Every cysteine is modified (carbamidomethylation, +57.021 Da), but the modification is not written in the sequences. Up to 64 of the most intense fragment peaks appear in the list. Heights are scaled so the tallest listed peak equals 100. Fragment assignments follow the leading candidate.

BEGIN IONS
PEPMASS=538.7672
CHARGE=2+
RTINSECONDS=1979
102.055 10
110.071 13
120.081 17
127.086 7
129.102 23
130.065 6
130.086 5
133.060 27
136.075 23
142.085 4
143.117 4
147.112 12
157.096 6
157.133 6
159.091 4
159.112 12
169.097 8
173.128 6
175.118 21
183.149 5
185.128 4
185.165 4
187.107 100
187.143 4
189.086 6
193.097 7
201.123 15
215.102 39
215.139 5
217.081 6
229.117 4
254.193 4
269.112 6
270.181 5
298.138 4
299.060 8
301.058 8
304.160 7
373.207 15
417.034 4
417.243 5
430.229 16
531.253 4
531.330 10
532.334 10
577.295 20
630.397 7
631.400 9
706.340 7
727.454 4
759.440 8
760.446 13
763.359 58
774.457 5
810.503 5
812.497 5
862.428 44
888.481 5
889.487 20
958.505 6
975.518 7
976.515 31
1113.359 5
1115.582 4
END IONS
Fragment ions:
147.112	y1 +K
373.207	y3 +PE
430.229	y4 +G
577.295	y5 +F
706.340	y6 +E
763.359	y7 +G
862.428	y8 +V
215.102	b2 +DV
129.102	y1-18
130.086	y1-17
187.107	a2
157.096	internal-VG
102.055	imm E
120.081	imm F
Best match: DVVGEFGPEK, probability 0.99
PTMs: none
Chemical formula: C48H73N11O17
Mass error: +1.2 ppm
Cleavages seen: 7 of 9
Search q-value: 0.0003
Protein: Diaminopimelate decarboxylase (lysA, P9WIU7)
Residues: 237-246
Protein's organism: Mycobacterium tuberculosis
Precursor neutral mass: 1075.520 Da
Residues the ladder does not order: D1-V2, P8-E9

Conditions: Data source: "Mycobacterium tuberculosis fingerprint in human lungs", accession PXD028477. Organisms in this study: Homo sapiens and Mycobacterium tuberculosis H37Rv. The enzyme used for digestion was trypsin. Instrument = Q Exactive HF-X.